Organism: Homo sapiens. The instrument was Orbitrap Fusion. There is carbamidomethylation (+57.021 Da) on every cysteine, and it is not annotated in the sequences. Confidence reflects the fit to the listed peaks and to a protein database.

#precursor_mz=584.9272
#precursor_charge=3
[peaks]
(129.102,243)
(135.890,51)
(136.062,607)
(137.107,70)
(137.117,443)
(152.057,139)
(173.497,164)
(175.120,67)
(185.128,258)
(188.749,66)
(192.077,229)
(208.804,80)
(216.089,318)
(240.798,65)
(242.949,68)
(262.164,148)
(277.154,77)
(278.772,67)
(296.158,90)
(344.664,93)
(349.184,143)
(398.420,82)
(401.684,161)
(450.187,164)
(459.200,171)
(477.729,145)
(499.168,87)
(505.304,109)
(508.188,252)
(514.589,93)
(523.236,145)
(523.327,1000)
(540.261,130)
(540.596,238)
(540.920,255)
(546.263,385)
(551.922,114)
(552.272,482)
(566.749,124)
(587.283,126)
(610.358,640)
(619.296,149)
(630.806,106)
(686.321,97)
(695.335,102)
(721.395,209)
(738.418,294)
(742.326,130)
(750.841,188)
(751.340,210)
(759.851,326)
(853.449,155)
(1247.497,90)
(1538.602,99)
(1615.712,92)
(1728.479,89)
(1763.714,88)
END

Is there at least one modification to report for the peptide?
Yes, report a heavy SILAC label on K1, phosphorylation on S6 and a heavy SILAC label on R14.

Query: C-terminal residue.
R (arginine).

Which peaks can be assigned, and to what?
| m/z | ion |
|---|---|
| 185.128 | y1 +R[Label:13C(6)15N(4)] |
| 523.327 | y4 +PQI |
| 262.164 | y4^2 |
| 610.358 | y5 +S |
| 738.418 | y6 +Q |
| 853.449 | y7 +D |
| 619.296 | b5 |
| 508.188 | b8^2 +S[Phospho]ND |
| 721.395 | y6-NH3 |
| 587.283 | y10-H3PO4^2 |
| 630.806 | y11-H3PO4^2 |
| 695.335 | y12-H3PO4^2 |
| 759.851 | y13-H3PO4^2 |
| 344.664 | b6-H3PO4^2 |
| 401.684 | b7-H3PO4^2 |
| 459.200 | b8-H3PO4^2 |
| 566.749 | b10-H3PO4^2 |
| 552.272 | parent-H3PO4^3 |

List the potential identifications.
- K[Label:13C(6)15N(2)]EESHS[Phospho]NDQSPQIR[Label:13C(6)15N(4)] (98%)

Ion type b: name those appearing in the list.
b5 and b8.

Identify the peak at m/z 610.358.
m/z 610.358 is labelled y5, which refers to the last 5 residues (SPQIR), charge 1+.

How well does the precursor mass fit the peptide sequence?
Computed m/z 584.9271, giving +0.2 ppm error.

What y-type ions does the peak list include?
y1, y4, y5, y6 and y7.